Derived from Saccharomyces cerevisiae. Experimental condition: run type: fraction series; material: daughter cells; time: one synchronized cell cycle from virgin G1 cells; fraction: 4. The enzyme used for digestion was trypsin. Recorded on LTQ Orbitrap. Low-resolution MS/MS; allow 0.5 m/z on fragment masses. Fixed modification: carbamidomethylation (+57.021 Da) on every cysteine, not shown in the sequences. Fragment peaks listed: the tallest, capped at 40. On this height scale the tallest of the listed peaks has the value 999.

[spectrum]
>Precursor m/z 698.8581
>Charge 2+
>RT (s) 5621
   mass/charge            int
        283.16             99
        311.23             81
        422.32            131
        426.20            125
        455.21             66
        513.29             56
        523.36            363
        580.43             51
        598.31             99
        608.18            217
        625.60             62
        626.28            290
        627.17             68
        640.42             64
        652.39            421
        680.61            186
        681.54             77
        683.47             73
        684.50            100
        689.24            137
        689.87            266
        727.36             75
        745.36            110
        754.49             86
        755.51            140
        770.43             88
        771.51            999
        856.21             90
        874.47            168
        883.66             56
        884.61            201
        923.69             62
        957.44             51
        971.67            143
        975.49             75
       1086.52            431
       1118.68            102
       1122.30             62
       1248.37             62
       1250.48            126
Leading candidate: FYDSILETFQK(+6)
Certainty: very high, 99%
Calculated monoisotopic mass: 1395.7018 Da; Mass error: -0.1 ppm; Cleavages seen: 5 of 10; Order not fixed by the main ion series: L6-K11
Identified fragments: {"y6": 771.51, "y7": 884.61, "y8": 971.67, "y9": 1086.52, "y10++": 625.60, "b2": 311.23, "b3": 426.20, "b4": 513.29, "b5": 626.28, "y5-H2O": 640.42, "y6-NH3": 754.49, "a2": 283.16, "a5": 598.31, "precursor-H2O++": 689.87, "b5 isotope": 627.17}